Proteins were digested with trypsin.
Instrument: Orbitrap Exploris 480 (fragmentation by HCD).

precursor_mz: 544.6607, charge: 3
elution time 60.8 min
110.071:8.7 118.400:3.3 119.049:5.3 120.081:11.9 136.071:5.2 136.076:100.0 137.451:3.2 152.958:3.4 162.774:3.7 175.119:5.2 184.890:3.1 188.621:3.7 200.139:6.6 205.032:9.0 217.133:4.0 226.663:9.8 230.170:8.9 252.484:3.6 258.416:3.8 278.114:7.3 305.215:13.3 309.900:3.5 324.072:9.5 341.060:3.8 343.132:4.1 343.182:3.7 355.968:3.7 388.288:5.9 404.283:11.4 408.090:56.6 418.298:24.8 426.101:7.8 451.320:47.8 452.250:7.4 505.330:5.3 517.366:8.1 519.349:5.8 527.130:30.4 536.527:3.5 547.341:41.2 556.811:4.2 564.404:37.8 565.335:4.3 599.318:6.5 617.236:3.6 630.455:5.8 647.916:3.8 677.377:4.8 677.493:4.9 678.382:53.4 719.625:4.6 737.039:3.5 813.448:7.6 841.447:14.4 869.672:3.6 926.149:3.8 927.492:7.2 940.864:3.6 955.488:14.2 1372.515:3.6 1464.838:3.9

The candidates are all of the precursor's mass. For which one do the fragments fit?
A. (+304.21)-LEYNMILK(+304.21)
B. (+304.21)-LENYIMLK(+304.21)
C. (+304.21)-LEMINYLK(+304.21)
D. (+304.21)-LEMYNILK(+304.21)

Candidate D. Compare the matched b and y ions: 6 for A, 4 for B, 5 for C and 8 for D.

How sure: 0.99
Annotation:
136.076  immonium Y
678.382  b3
451.320  y1
547.341  b2
564.404  y2
418.298  b1
841.447  b4
955.488  b5
305.215  intact tag
813.448  a4
278.114  int. YN
927.492  a5
519.349  a2
677.493  y3